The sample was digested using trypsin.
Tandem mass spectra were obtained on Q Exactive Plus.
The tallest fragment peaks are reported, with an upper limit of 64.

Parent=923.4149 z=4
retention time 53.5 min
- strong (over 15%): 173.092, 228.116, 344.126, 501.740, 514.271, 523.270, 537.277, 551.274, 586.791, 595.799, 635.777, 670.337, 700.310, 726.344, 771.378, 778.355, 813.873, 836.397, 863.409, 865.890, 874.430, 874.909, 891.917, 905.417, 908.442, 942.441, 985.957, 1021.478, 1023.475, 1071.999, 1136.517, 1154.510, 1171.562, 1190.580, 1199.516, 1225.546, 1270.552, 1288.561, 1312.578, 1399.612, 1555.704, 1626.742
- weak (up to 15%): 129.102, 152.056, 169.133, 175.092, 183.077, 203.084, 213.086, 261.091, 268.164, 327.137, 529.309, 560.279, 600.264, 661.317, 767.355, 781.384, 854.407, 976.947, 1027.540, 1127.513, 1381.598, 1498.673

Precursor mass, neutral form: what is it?
3689.630 Da [(m/z − 1.00728) × 4].

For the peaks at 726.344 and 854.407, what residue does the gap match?
The gap comes to 128.063. The residue that fits is glutamine (Q), residue mass 128.059.

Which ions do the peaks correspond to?
* 523.27 = y(5)
* 670.34 = y(6)
* 771.38 = y(7)
* 908.44 = y(8)
* 1023.48 = y(9)
* 1154.51 = y(10)
* 1225.55 = y(11)
* 1312.58 = y(12)
* 1399.61 = y(13)
* 700.31 = y(13)^2+
* 1498.67 = y(14)
* 1555.70 = y(15)
* 778.36 = y(15)^2+
* 1626.74 = y(16)
* 813.87 = y(16)^2+
* 863.41 = y(17)^2+
* 891.92 = y(18)^2+
* 942.44 = y(19)^2+
* 985.96 = y(20)^2+
* 1021.48 = y(21)^2+
* 1072.00 = y(22)^2+
* 1136.52 = y(23)^2+
* 726.34 = b(8)
* 854.41 = b(9)
* 1288.56 = b(13)
* 129.10 = y(1)-H2O
* 1381.60 = y(13)-H2O
* 976.95 = y(20)-H2O^2+
* 1127.51 = y(23)-H2O^2+
* 183.08 = b(2)-H2O
* 836.40 = b(9)-H2O
* 1199.52 = b(12)-H2O
* 560.28 = b(12)-H3PO4^2+
* 600.26 = b(12)-H2O^2+
* 1190.58 = b(13)-H3PO4
* 1270.55 = b(13)-H2O
* 595.80 = b(13)-H3PO4^2+
* 635.78 = b(13)-H2O^2+
* 661.32 = b(14)-H3PO4^2+
* 173.09 = a(2)
* 203.08 = int. AM
* 261.09 = int. ME
* 268.16 = int. PVA

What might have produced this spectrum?
EAGSGPARQS(ph)PVAMETASTGVAGVSSAMDHTFSTTSK
Match confidence: firm, 98%
Other possibilities: none found